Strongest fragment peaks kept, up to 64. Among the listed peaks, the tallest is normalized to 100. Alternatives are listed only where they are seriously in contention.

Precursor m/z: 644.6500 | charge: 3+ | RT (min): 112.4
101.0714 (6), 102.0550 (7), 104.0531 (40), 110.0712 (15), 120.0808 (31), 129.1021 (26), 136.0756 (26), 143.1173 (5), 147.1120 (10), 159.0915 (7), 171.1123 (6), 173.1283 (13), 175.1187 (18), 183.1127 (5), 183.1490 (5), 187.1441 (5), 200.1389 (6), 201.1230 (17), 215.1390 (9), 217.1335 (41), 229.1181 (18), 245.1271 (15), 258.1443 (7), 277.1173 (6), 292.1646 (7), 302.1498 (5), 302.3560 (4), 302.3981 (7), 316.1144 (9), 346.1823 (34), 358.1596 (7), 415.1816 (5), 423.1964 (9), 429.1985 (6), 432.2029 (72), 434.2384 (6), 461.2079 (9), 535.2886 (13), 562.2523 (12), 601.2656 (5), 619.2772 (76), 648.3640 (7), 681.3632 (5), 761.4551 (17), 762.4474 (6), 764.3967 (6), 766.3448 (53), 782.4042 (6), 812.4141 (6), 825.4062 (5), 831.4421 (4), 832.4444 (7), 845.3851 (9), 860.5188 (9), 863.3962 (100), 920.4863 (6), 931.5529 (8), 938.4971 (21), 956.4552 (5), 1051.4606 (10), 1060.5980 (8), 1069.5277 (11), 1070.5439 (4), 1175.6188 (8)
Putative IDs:
- YKFEITVGMPFGTN[Deamidated]GNR - 0.98
Modifications: deamidation on N14 | Stretches of unproven order: Y1-K2, F3-I5, G15-N16
Peak assignments:
imm E: 102.06
imm M: 104.05
imm F: 120.08
imm Y: 136.08
int. TV-CO: 173.13
y1: 175.12
int. TV-H2O: 183.11
int. IT-CO: 187.14
int. TV: 201.12
int. IT: 215.14
int. PF-CO: 217.13
int. PF: 245.13
int. TVG: 258.14
int. FE: 277.12
b2: 292.16
int. PFG: 302.15
y3: 346.18
y8-H2O^2: 423.20
y8^2: 432.20
y4: 461.21
y5: 562.25
y6-H2O: 601.27
y6: 619.28
b5: 681.36
b6-H2O: 764.40
y7: 766.34
b6: 782.40
y8-H2O: 845.39
y8: 863.40
b8-H2O: 920.49
b8: 938.50
y10: 1051.46
b9: 1069.53
b9 iso1: 1070.54

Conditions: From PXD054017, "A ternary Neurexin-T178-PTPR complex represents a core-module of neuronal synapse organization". The study's record names Mus musculus and Rattus norvegicus. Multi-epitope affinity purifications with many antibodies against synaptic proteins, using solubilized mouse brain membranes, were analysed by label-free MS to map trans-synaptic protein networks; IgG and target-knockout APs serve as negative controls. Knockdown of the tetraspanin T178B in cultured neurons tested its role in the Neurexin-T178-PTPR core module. The sample: material: brain membrane fraction; treatment: none (input membranes); method: Q Exactive HF-X, HCD top25. Digestion enzyme: trypsin. These are HCD spectra.